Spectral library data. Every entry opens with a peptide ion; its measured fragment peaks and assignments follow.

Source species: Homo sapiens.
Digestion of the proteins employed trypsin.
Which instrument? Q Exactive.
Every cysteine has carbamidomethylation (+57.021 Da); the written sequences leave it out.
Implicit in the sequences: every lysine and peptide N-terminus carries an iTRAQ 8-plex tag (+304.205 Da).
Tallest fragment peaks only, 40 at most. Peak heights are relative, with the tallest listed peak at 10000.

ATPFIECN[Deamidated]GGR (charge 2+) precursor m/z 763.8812
  289.162 (10000) y3
  376.247 (4675) b1
  201.183 (2068)
  175.119 (1804) y1
  1050.467 (1796) y9
  1222.551 (1486)
  477.295 (1306) b2
  459.284 (1228) b2-H2O
  158.092 (1198) y1-NH3
  203.184 (1150)
  404.189 (1055) y4
  564.220 (1006) y5
  147.109 (972)
  433.266 (936)
  358.180 (891)
  219.194 (880)
  141.093 (805)
  305.209 (789)
  386.178 (779) y4-H2O
  143.100 (725)
  245.128 (714) PF internal
  304.227 (671)
  259.092 (662)
  1151.512 (659) y10
  145.109 (632)
  272.136 (622) y3-NH3
  348.251 (579) a1
  112.087 (559) immonium R-NH3
  217.134 (546) PF-CO internal
  387.163 (530) y4-NH3
  721.416 (511) b4
  163.098 (488)
  145.100 (466)
  162.095 (439)
  315.142 (423)
  254.125 (407)
  221.195 (398)
  693.263 (394) y6
  449.300 (389) a2
  215.114 (379) y2-NH3
Reliability: 0.99